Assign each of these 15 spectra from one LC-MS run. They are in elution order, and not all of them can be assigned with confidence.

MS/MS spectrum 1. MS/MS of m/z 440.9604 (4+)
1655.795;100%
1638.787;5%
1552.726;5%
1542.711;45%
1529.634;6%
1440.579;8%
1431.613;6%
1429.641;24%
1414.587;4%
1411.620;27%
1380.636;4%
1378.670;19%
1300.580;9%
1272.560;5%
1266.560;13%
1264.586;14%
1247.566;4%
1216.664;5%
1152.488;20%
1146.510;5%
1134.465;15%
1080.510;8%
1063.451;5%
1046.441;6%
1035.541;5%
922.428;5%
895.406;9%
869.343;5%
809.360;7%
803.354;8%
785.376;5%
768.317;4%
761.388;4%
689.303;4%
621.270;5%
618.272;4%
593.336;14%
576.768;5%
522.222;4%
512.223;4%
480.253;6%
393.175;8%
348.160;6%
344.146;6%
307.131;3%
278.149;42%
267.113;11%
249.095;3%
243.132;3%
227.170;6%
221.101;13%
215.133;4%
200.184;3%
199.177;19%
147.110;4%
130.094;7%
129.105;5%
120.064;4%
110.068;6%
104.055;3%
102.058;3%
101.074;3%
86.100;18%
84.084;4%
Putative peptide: IIEH[Carbamidomethyl]MNAHHVEDMK (prob. 0.25); else IIEHMNAHH[Carbamidomethyl]VEDMK (prob. 0.10); else IIEHMNAH[Carbamidomethyl]HVEDMK (prob. 0.10); else [Carbamidomethyl]-IIEHMNAHHVEDMK (prob. 0.10)
Annotated peaks (top candidate):
* 86.10 = a1
* 104.06 = immonium M
* 110.07 = immonium H
* 147.11 = y1
* 199.18 = a2
* 200.18 = a2 M+1
* 227.17 = b2
* 278.15 = y2
* 344.15 = internal VED
* 393.18 = y3
* 512.22 = y12+++
* 522.22 = y4
* 621.27 = y5
* 895.41 = y7
* 1063.45 = y9-NH3
* 1080.51 = y9

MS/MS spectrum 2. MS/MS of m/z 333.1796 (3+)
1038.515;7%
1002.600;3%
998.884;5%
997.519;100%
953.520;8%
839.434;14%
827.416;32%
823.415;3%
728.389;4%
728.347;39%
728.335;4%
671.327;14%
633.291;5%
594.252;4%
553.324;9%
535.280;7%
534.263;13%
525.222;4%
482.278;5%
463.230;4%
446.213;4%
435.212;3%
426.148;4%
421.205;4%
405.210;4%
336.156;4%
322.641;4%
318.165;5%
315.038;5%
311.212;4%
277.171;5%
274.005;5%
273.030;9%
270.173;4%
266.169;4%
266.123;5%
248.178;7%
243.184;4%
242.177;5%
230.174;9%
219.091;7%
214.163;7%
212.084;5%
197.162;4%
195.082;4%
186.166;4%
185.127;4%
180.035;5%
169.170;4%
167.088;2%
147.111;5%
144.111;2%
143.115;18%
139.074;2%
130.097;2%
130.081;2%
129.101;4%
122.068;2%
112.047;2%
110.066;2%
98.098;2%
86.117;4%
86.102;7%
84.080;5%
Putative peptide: [Carbamidomethyl]-IVGHAC[Carbamidomethyl]GVK (prob. 0.75)
Annotated peaks:
* 84.08 = immonium K-NH3
* 129.10 = y1-H2O
* 130.08 = y1-NH3
* 143.12 = a1
* 147.11 = y1
* 242.18 = a2
* 266.12 = internal GHA
* 270.17 = b2
* 336.16 = y6++
* 426.15 = internal GHAC[Carbamidomethyl]
* 446.21 = y4-NH3
* 463.23 = y4
* 534.26 = y5
* 535.28 = b5
* 671.33 = y6
* 728.35 = y7
* 827.42 = y8
* 997.52 = precursor

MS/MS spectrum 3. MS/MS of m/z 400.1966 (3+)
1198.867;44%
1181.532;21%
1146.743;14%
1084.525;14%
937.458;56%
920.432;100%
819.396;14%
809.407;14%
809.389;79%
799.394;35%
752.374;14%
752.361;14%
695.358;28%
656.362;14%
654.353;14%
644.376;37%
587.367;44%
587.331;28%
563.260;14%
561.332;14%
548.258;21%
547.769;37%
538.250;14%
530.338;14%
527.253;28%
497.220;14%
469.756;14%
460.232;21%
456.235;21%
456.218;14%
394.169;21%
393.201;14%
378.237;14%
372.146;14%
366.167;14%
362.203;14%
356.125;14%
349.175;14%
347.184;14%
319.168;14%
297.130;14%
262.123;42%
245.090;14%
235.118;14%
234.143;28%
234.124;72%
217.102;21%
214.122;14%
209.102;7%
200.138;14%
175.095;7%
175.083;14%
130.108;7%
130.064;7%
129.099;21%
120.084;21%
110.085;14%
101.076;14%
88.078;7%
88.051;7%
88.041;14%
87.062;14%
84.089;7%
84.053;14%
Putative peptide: NFQGGPAAHGSR (prob. 0.99)
Mods: none
Molecular formula: C50H75N19O16
Annotated peaks:
* 234.12 = a2
* 245.09 = b2-NH3
* 262.12 = b2
* 319.17 = y3
* 456.24 = y4
* 460.23 = y10-H2O++
* 527.25 = y5
* 695.36 = y7
* 752.37 = y8
* 809.41 = y9
* 920.43 = b10-NH3
* 937.46 = b10
* 1084.53 = y11

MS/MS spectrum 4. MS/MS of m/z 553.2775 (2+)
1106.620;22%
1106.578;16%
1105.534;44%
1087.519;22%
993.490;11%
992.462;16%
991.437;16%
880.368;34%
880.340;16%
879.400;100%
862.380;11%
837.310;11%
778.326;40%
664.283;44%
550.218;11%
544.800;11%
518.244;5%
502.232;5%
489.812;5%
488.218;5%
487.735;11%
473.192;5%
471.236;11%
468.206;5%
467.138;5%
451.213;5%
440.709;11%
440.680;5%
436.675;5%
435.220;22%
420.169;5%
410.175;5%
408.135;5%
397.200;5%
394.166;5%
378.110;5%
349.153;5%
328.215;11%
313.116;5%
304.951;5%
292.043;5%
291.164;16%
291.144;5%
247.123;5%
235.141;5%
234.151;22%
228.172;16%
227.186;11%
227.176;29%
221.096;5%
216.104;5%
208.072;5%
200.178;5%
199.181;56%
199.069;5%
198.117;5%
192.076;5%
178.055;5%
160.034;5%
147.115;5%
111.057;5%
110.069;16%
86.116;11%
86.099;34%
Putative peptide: LLTNNDGSGSK (prob. 0.80); else LLTNDNGSGSK (prob. 0.10)
Annotated peaks (top candidate):
* 86.10 = immonium L/I
* 147.12 = y1
* 199.18 = a2
* 227.18 = b2
* 234.15 = y2
* 291.16 = y3
* 328.22 = b3
* 435.22 = y5
* 487.74 = y10-H2O++
* 488.22 = y10-NH3++
* 664.28 = y7
* 778.33 = y8
* 862.38 = y9-NH3
* 879.40 = y9
* 992.46 = y10
* 1105.53 = precursor

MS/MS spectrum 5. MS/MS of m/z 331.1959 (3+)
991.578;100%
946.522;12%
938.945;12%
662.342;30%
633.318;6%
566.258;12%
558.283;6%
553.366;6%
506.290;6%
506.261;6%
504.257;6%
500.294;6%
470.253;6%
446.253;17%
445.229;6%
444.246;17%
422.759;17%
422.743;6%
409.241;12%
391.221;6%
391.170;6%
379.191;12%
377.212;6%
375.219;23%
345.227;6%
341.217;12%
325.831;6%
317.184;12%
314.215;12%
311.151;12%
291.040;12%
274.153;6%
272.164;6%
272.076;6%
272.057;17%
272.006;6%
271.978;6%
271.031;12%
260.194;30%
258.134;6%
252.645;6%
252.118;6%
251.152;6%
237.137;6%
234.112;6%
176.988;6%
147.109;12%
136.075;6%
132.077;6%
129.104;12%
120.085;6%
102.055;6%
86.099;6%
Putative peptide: FYKH[Carbamidomethyl]VLK (prob. 0.65); else FYK[Carbamidomethyl]HVLK (prob. 0.05)
Annotated peaks (top candidate):
* 86.10 = immonium L/I
* 120.09 = a1
* 129.10 = y1-H2O
* 136.08 = immonium Y
* 147.11 = y1
* 260.19 = y2
* 311.15 = b2
* 341.22 = y5++
* 422.76 = y6++
* 553.37 = y4
* 633.32 = b4
* 991.58 = precursor

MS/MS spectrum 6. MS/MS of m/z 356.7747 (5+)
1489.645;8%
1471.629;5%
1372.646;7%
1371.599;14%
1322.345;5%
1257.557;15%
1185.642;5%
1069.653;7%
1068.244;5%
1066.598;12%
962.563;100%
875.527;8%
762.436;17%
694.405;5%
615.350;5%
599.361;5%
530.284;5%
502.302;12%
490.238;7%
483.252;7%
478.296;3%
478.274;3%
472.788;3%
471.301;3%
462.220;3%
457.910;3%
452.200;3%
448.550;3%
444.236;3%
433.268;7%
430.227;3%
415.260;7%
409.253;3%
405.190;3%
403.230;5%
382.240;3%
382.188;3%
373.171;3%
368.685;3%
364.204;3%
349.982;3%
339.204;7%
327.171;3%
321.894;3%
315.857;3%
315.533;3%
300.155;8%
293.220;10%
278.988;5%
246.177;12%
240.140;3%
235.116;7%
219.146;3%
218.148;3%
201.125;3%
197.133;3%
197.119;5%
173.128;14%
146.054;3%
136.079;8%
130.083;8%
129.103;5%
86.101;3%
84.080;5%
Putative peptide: ERGFH[Carbamidomethyl]GAKSDDNYVK (prob. 0.10); else [Carbamidomethyl]-ERGFHGAKSDDNYVK (prob. 0.10); else ERGFHGAK[Carbamidomethyl]SDDNYVK (prob. 0.05)
Annotated peaks (top candidate):
* 84.08 = immonium K-NH3
* 129.10 = y1-H2O
* 130.08 = y1-NH3
* 246.18 = y2
* 462.22 = b8-NH3++
* 490.24 = b4
* 1257.56 = b11
* 1371.60 = b12

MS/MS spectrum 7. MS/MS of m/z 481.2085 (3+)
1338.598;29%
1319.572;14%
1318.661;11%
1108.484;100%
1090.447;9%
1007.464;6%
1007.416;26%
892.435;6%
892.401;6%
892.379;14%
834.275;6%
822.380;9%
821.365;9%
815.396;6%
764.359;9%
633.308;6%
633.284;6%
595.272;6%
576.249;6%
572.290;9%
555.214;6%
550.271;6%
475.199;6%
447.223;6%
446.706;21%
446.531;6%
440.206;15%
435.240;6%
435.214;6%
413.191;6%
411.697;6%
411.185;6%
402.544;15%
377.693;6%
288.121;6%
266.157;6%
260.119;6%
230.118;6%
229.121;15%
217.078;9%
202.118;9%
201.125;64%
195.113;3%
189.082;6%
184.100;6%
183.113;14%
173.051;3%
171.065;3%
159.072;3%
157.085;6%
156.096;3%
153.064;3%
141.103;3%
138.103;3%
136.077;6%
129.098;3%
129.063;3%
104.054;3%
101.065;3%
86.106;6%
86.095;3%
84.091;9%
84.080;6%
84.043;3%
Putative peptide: DLTDAGMM[Carbamidomethyl]DC[Carbamidomethyl]KK (prob. 0.15); else DLTDAGM[Carbamidomethyl]MDC[Carbamidomethyl]KK (prob. 0.10); else DLTD[Carbamidomethyl]AGMMDC[Carbamidomethyl]KK (prob. 0.10)
Annotated peaks (top candidate):
* 84.08 = immonium K-NH3
* 86.10 = immonium L/I
* 104.05 = immonium M
* 138.10 = y2++
* 201.13 = a2
* 229.12 = b2
* 288.12 = internal TDA
* 435.24 = y3
* 475.20 = precursor-H2O+++
* 550.27 = y4
* 892.38 = b8
* 1007.42 = b9

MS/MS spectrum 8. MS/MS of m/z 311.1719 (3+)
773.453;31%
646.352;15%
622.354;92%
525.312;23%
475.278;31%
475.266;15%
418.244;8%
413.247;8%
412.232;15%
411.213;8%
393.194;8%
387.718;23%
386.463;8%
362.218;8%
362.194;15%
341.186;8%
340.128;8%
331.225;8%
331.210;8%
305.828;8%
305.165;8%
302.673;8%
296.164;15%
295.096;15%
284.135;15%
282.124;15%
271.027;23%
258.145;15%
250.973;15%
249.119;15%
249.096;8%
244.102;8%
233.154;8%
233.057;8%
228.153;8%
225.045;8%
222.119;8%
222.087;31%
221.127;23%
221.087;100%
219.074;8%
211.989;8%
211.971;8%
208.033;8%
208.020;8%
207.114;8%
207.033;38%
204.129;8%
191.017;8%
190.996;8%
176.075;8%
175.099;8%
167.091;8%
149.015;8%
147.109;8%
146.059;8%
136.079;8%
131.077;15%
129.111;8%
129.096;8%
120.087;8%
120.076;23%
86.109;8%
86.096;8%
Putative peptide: GTTFLAH[Carbamidomethyl]K (prob. 0.40)
Annotated peaks:
* 86.10 = immonium L/I
* 131.08 = a2
* 147.11 = y1
* 305.17 = precursor-H2O+++
* 341.19 = y2
* 393.19 = b7++
* 412.23 = y3
* 525.31 = y4
* 773.45 = y6

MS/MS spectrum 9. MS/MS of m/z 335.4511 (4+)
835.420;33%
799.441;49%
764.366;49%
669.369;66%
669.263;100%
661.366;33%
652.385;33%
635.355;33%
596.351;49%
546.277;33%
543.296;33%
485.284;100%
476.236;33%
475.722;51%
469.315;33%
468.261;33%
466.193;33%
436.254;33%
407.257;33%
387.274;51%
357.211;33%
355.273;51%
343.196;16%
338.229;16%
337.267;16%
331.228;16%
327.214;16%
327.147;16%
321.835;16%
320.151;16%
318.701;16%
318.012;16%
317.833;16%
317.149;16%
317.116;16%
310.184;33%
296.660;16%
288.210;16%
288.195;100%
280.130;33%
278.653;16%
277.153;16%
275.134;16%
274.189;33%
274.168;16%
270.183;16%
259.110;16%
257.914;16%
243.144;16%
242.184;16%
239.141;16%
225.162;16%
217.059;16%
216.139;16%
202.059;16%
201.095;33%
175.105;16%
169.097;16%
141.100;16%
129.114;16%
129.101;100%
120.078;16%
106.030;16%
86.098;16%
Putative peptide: KLINAEK[Carbamidomethyl]PNVR (prob. 0.45); else KLINAE[Carbamidomethyl]KPNVR (prob. 0.30)
Annotated peaks (top candidate):
* 86.10 = immonium L/I
* 129.11 = immonium R
* 225.16 = b2-NH3
* 242.18 = b2
* 243.14 = y4++
* 274.19 = y2
* 337.27 = b3-H2O
* 355.27 = b3
* 468.26 = y4-NH3
* 469.32 = b4
* 485.28 = y4
* 652.39 = b6-NH3
* 799.44 = y6

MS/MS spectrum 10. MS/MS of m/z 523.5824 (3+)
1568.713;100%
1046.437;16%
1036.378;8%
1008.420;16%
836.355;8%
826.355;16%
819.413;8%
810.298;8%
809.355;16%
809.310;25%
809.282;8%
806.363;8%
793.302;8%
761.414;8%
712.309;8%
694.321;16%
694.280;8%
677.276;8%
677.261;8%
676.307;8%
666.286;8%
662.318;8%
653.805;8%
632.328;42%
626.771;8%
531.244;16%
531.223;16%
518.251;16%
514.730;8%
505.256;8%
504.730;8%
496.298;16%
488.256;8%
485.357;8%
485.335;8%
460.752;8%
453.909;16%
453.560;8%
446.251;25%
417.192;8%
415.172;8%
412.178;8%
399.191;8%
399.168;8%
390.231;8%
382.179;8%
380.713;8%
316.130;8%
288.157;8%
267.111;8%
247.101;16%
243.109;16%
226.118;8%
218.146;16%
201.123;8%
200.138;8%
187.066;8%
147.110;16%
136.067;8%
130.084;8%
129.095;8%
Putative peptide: RMENYN[Deamidated]KADEVAK (prob. 0.98)
Mods: deamidation on N6
Molecular formula: C65H105N19O24S
Annotated peaks:
* 130.08 = y1-NH3
* 136.07 = b2-NH3++
* 147.11 = y1
* 200.14 = y2-H2O
* 201.12 = y2-NH3
* 218.15 = y2
* 288.16 = b2
* 380.71 = y7++
* 399.19 = b3-H2O
* 417.19 = b3
* 446.25 = y4
* 504.73 = b8++
* 531.24 = b4
* 626.77 = b10++
* 632.33 = y6
* 676.31 = b11++
* 677.28 = b5-NH3
* 694.28 = b5
* 809.31 = b6
* 1008.42 = b8
* 1568.71 = precursor

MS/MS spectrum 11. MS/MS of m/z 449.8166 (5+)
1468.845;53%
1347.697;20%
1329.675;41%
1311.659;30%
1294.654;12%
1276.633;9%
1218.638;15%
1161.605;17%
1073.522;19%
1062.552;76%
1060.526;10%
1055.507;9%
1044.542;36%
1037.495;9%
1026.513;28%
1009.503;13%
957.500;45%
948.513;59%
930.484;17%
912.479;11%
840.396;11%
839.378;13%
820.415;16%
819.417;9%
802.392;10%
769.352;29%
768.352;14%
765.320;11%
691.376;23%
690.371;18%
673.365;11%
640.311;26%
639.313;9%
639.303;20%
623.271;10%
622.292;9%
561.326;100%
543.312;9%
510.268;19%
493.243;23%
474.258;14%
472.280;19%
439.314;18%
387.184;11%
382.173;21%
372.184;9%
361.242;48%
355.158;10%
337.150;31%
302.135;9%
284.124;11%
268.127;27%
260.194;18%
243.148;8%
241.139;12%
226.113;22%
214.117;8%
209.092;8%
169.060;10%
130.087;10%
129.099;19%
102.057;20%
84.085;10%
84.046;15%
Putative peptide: TM[Oxidation]Q[Deamidated]EVASAMKSNKETNESLK as its M+2 isotope (prob. 0.35); else TM[Oxidation]QEVASAMKSN[Deamidated]KETNESLK as its M+2 isotope (prob. 0.25); else TM[Oxidation]QEVASAMKSNKETNESLK as its M+3 isotope (prob. 0.20); else TMQEVASAM[Oxidation]KSNKETNESLK as its M+3 isotope (prob. 0.05)
Annotated peaks (top candidate):
* 84.05 = immonium E-H2O
* 102.06 = immonium E
* 130.09 = y1-NH3
* 260.19 = y2
* 387.18 = internal EVAS
* 639.30 = b12-H2O++
* 673.37 = y6-H2O
* 691.38 = y6
* 768.35 = b14-NH3++
* 802.39 = y7-H2O
* 819.42 = y15++
* 820.42 = y7
* 930.48 = y8-H2O
* 948.51 = y8
* 1044.54 = y9-H2O
* 1062.55 = y9

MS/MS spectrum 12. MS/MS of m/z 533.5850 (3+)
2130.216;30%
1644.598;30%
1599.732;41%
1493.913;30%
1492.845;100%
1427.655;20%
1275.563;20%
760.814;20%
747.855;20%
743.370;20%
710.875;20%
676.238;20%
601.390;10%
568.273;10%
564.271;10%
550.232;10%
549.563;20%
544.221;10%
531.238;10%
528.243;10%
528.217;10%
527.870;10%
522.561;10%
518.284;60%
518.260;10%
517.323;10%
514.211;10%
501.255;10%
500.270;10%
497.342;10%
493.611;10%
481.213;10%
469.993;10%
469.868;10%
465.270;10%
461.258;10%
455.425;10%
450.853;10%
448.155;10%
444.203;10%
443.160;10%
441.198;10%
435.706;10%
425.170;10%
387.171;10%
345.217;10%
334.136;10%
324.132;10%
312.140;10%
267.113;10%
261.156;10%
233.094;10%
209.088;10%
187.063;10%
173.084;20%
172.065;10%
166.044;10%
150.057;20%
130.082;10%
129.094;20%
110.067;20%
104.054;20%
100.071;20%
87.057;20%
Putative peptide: NGEEH[Carbamidomethyl]SAEGLGTVNK (prob. 0.15); else [Carbamidomethyl]-NGEEHSAEGLGTVNK (prob. 0.10); else NGEEHSAE[Carbamidomethyl]GLGTVNK (prob. 0.05)
Annotated peaks (top candidate):
* 87.06 = a1
* 110.07 = immonium H
* 130.08 = y1-NH3
* 172.07 = b2
* 261.16 = y2
* 461.26 = y4
* 500.27 = y5-H2O
* 501.26 = y5-NH3
* 518.28 = y5
* 1427.66 = y13

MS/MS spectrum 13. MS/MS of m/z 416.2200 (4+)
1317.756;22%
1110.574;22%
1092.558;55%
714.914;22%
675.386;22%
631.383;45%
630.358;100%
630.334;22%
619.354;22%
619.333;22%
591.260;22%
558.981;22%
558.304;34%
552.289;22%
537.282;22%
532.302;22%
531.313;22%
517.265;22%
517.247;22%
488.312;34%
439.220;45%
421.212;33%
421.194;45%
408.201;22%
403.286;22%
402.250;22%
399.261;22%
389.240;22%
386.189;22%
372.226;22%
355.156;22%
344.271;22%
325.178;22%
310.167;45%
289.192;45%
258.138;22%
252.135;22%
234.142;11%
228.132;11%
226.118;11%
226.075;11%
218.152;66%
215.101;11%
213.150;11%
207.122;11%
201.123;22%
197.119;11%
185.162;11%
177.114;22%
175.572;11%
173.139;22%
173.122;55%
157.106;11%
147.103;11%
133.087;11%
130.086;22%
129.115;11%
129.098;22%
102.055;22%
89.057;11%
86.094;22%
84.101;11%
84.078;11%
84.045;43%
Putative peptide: RHNEK[Carbamidomethyl]LTSSIEYK (prob. 0.15); else RHNE[Carbamidomethyl]KLTSSIEYK (prob. 0.10); else RHNE[Carbamidomethyl]KLTSSLEYK (prob. 0.10)
Annotated peaks (top candidate):
* 84.05 = immonium E-H2O
* 84.08 = immonium K-NH3
* 86.09 = immonium L/I
* 102.06 = immonium E
* 129.10 = y1-H2O
* 129.12 = a1
* 130.09 = y1-NH3
* 310.17 = y2
* 355.16 = y6-NH3++
* 408.20 = b3
* 421.21 = y3-H2O
* 439.22 = y3
* 552.29 = y4
* 1092.56 = b9-H2O
* 1110.57 = b9

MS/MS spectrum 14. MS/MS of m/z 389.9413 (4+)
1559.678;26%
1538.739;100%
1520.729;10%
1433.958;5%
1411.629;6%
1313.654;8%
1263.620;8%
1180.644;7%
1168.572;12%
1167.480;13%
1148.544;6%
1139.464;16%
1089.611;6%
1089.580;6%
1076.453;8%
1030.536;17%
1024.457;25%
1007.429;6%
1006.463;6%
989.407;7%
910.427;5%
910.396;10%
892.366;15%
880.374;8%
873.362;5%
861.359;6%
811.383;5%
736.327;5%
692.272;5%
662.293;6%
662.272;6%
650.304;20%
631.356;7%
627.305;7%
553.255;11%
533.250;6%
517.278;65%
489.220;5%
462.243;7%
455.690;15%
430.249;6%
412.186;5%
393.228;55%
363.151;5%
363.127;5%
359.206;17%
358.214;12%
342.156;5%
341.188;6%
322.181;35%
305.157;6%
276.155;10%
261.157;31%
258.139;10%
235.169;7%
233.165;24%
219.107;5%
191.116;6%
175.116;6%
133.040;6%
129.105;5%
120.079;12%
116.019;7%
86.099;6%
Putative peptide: [Carbamidomethyl]-ENHLEIHVHDEK (prob. 0.20); else ENH[Carbamidomethyl]LEIHVHDEK (prob. 0.10)
Annotated peaks (top candidate):
* 86.10 = immonium L/I
* 129.11 = y1-H2O
* 258.14 = y2-H2O
* 276.16 = y2
* 305.16 = y5-H2O++
* 533.25 = b4-H2O
* 627.31 = y5
* 662.29 = b5-H2O
* 1006.46 = y8
* 1148.54 = b9-H2O
* 1263.62 = b10-H2O

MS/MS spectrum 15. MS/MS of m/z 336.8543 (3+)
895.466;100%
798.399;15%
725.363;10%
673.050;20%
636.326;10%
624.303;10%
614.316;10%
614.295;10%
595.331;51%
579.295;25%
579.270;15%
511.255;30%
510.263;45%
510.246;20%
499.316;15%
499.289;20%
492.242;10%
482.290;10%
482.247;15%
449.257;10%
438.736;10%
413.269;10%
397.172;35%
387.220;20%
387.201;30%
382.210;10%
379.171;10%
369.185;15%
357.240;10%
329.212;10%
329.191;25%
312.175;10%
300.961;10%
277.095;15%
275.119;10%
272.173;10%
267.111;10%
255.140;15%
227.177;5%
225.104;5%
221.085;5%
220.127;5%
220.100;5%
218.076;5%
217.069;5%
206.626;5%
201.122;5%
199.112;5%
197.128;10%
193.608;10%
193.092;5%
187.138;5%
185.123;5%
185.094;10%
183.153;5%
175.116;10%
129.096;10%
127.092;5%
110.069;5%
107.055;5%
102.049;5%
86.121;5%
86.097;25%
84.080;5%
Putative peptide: [Carbamidomethyl]-AKELTYAR (prob. 0.25); else NALISTYAR (prob. 0.15); else AK[Carbamidomethyl]ELTYAR (prob. 0.10); else AKE[Carbamidomethyl]LTYAR (prob. 0.10)
Annotated peaks (top candidate):
* 84.08 = immonium K-NH3
* 86.10 = immonium L/I
* 175.12 = y1
* 185.09 = b3-NH3++
* 193.61 = b3++
* 312.18 = y5++
* 369.19 = b3-NH3
* 382.21 = b6++
* 482.25 = b4-NH3
* 492.24 = y4-H2O
* 499.29 = b4
* 510.26 = y4

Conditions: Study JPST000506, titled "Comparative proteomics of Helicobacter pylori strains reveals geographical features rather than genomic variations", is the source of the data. Cleaved with trypsin.